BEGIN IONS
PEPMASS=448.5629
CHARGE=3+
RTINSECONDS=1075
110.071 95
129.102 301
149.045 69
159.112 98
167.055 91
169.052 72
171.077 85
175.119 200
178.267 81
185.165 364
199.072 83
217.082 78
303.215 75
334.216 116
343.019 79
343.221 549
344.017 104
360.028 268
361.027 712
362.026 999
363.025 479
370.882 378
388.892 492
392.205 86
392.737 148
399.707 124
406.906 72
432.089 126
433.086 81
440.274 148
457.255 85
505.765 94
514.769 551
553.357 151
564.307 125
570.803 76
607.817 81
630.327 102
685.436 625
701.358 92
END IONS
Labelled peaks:
y1 +R	175.12
y2 +K	303.22
y3 +H	440.27
y4 +L	553.36
y6 2+ +CK	392.74
y7 2+ +E	457.26
y8 2+ +D	514.77
y9 2+ +V	564.31
y10 2+ +S	607.82
b2 +ES	217.08
y8-H2O 2+	505.77
b2-H2O	199.07
imm. H	110.07
Putative peptide: ESVDECKLHKR
Chance of being right: 0.99
Mods: none
Chemical formula: C55H94N18O19S
Theoretical neutral mass: 1342.6663 Da
Precursor mass error: +0.4 ppm
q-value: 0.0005
Source protein: Zinc finger protein 486 (ZNF486, Q96H40)
Location: 127-137
Taxon: Homo sapiens
Stretches of unproven order: C6-K7

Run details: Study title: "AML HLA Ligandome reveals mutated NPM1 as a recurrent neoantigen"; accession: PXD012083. organism=Homo sapiens. Peptides analyzed as is, no protease digest. Fragmentation type: HCD.